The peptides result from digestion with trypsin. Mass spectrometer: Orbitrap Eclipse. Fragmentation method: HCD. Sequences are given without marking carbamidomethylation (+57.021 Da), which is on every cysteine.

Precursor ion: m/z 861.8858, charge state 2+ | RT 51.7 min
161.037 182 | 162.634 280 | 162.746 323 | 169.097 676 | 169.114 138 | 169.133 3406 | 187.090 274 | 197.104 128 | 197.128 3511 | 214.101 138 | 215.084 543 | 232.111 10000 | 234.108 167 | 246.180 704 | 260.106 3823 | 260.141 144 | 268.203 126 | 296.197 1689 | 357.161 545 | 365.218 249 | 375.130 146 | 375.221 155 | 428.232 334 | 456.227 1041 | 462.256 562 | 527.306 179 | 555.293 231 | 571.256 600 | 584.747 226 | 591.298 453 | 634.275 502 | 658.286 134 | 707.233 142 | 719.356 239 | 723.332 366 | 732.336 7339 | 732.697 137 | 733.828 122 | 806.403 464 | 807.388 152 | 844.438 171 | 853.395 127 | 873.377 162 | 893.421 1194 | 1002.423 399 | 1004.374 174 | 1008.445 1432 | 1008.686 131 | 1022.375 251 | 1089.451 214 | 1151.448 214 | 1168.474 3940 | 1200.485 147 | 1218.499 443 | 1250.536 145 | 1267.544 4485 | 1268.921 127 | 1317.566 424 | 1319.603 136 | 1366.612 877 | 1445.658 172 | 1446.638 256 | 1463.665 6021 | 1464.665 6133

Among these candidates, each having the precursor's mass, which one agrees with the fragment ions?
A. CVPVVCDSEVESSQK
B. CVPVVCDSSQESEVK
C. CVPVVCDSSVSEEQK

It is B, CVPVVCDSSQESEVK. Matched ions (b and y): 14 for A, 18 for B and 15 for C.

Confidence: almost certain, 99%
Peaks accounted for: 246.180 -> y2, 375.221 -> y3, 462.256 -> y4, 591.298 -> y5, 719.356 -> y6, 893.421 -> y8, 1008.445 -> y9, 1168.474 -> y10, 584.747 -> y10^2, 1267.544 -> y11, 634.275 -> y11^2, 1366.612 -> y12, 1463.665 -> y13, 732.336 -> y13^2, 260.106 -> b2, 357.161 -> b3, 456.227 -> b4, 555.293 -> b5, 1151.448 -> y10-NH3, 1445.658 -> y13-H2O, 1446.638 -> y13-NH3, 723.332 -> y13-H2O^2, 232.111 -> a2, 428.232 -> a4, 169.133 -> int(VP-CO), 197.128 -> int(VP), 296.197 -> int(VPV), 375.130 -> int(VCD), 571.256 -> int(PVVCD), 658.286 -> int(PVVCDS), 1464.665 -> y13 iso1